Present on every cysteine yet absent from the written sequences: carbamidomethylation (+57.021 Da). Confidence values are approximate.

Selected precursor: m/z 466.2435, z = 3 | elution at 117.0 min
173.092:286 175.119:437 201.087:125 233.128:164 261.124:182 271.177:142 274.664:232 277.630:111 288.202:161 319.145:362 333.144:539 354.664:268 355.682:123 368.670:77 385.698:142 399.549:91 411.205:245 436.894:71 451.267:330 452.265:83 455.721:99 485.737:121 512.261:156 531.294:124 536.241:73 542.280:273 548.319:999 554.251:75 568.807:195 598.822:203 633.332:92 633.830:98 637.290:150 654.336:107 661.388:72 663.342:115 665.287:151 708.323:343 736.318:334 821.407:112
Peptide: AEILAEALPYIR with a calcium ion in place of two protons (+37.947 Da); the site is not settled
Conf.: 90%
Observed mass: 1395.709 Da
Marked peaks: 173.092 a2; 175.119 y1; 201.087 b2; 233.128 internal PY-28; 261.124 internal PY; 271.177 y2-17; 274.664 y4(2+); 288.202 y2; 399.549 y10(3+); 451.267 y3; 485.737 y8(2+); 531.294 y4-17; 542.280 y9(2+); 548.319 y4; 598.822 y10(2+); 637.290 a6; 654.336 y11-18(2+); 663.342 y11(2+); 665.287 b6; 708.323 a7; 736.318 b7

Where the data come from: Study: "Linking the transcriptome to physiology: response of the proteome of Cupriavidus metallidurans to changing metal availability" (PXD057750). Taxonomy: Cupriavidus metallidurans CH34. Ultrasonication, ultracentrifugation into soluble and membrane fractions, SP3 digestion with trypsin/Lys-C, C18 cleanup; 180 min nanoLC gradient, Orbitrap Exploris 480 with FAIMS, label-free. Digestion of the proteins employed trypsin. Acquisition: HCD on Orbitrap Exploris 480.